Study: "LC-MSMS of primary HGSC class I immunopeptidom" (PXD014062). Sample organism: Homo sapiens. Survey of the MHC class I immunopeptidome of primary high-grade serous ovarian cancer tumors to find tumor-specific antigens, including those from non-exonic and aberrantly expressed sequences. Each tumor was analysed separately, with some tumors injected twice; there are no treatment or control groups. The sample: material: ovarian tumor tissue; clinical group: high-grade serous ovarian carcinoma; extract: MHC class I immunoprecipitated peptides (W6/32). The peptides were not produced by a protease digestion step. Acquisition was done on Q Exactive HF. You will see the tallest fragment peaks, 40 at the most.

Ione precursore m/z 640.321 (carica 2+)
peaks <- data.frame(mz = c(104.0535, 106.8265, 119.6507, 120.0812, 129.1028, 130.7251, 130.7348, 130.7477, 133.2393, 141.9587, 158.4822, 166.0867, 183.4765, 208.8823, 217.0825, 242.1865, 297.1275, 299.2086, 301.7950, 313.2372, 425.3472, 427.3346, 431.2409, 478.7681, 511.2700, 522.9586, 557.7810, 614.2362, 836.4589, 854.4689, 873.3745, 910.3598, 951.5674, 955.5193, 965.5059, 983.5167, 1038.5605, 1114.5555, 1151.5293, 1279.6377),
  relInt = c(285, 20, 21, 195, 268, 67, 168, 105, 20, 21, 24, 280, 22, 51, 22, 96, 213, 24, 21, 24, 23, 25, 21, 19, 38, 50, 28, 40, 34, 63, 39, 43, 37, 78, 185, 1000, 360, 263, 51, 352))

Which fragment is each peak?
166.0867 (y1) | 297.1275 (y2) | 910.3598 (y9) | 1151.5293 (y11) | 242.1865 (b2) | 854.4689 (b9) | 983.5167 (b10) | 1114.5555 (b11) | 557.7810 (b11^2+) | 836.4589 (b9-H2O) | 965.5059 (b10-H2O) | 955.5193 (a10) | 1279.6377 (prec) | 217.0825 (SE internal) | 299.2086 (LKG internal) | 104.0535 (immonium M) | 120.0812 (immonium F)

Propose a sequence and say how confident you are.
  KLKGPEGGSEMF | near certain

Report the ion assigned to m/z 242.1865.
m/z 242.1865 is due to b2, that is, the first 2 residues (KL), charge 1+.

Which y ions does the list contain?
y1, y2, y9 and y11.